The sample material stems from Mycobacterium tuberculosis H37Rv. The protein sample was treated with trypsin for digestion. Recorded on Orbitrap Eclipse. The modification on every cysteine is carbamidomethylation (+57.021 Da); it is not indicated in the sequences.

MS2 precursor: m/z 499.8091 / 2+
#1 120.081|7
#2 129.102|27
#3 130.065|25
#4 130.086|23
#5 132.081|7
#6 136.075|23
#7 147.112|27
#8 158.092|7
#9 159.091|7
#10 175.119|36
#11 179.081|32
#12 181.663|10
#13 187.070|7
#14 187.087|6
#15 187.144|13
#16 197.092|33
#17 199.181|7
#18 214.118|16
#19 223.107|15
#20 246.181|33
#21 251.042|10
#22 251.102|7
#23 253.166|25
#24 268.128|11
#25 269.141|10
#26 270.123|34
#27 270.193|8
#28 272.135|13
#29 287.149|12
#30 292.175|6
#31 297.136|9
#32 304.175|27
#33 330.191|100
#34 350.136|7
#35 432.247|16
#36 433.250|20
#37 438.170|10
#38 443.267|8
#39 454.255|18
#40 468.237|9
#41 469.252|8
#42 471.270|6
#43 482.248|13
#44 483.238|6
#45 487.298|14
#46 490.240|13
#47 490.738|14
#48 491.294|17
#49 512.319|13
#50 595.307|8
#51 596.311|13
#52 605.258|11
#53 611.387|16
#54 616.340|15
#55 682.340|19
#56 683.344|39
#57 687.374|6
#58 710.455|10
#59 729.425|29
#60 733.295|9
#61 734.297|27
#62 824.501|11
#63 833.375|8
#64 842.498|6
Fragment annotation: 175.12 is y1; 487.30 is y4; 616.34 is y5; 729.43 is y6; 443.27 is y7^2; 270.19 is b2; 512.32 is b4; 611.39 is b5; 710.46 is b6; 824.50 is b7; 158.09 is y1-17; 272.14 is y2-17; 253.17 is b2-17; 491.29 is precursor-17^2
Matches:
  LRLEVVNR - confident, 99%
Precursor mass error: +0.4 ppm
Matched intensity: 21%
Bonds covered: 7 of 7
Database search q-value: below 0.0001
Residues whose order the peaks leave open: none